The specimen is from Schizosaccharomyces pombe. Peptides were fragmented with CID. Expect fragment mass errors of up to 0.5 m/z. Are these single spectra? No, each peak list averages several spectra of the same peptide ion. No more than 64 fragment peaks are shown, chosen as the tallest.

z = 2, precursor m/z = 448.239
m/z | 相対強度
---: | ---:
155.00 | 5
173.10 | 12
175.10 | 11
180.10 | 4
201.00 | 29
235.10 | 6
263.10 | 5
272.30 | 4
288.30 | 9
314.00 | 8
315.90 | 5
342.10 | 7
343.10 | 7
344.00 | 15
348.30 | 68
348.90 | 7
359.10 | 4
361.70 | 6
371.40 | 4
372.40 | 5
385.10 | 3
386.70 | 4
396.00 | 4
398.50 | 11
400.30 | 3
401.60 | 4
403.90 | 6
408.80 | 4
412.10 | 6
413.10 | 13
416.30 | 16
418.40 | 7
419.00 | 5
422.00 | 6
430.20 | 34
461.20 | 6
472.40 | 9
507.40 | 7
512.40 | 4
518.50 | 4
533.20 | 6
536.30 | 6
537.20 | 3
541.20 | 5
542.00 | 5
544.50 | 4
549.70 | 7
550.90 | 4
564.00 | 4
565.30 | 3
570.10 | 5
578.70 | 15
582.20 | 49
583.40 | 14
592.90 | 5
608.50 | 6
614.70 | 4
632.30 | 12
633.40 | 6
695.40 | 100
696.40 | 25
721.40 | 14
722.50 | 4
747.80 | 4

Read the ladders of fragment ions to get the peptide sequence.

Neutral mass 894.463 Da (precursor m/z 448.239, 2+).

For the y series, read from the C-terminus and start from water plus a proton (19.018):
y1 175.10: +156.08 = R
y2 288.30: +113.20 = L/I
y4 582.20: +293.90 = a gap that may be F + F, or F + M(+15.99), or M + Y, or M(+15.99) + M(+15.99) (this step gives no order)
y5 695.40: +113.20 = L/I
Interval from the last y ion to the full peptide (MH+): 200.07 = a gap that may be A + E, or C + P, or L/I + S, or T + V (this step gives no order)

We read the b series from the N-terminus, starting from a proton (1.007):
b2 201.00: +199.99 = a gap that may be A + E, or C + P, or L/I + S, or T + V (this step gives no order)
b3 314.00: +113.00 = L/I
b4 461.20: +147.20 = a mass that would fit F, or M(+15.99)
b6 721.40: +260.20 = a gap that may be E + M, or F + L/I, or L/I + M(+15.99), or P + Y (this step gives no order)
Gap between the last b ion and the whole peptide (MH+, less water): 156.06 = R

b 461.20 plus y 288.30 differs from the neutral mass plus two protons by 146.98 = F

Result: [gap 199.99]L[gap 147.20]FLR, incomplete where a mass is shown. Any L could be I.

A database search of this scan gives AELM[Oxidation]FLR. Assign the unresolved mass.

AE weighs 200.080, for the gap of 199.99.
M[Oxidation] weighs 147.035, for the gap of 147.20.
Its calculated mass is 894.463 Da, and the precursor gives 894.463.

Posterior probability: 0.99
Fragment matches: y1 (175.10), y2 (288.30), y4 (582.20), y5 (695.40), y5²⁺ (348.30), y6²⁺ (413.10), b2 (201.00), b3 (314.00), b4 (461.20), b6 (721.40), y4-NH3 (565.30), a2 (173.10), y5+i (696.40), b6+i (722.50)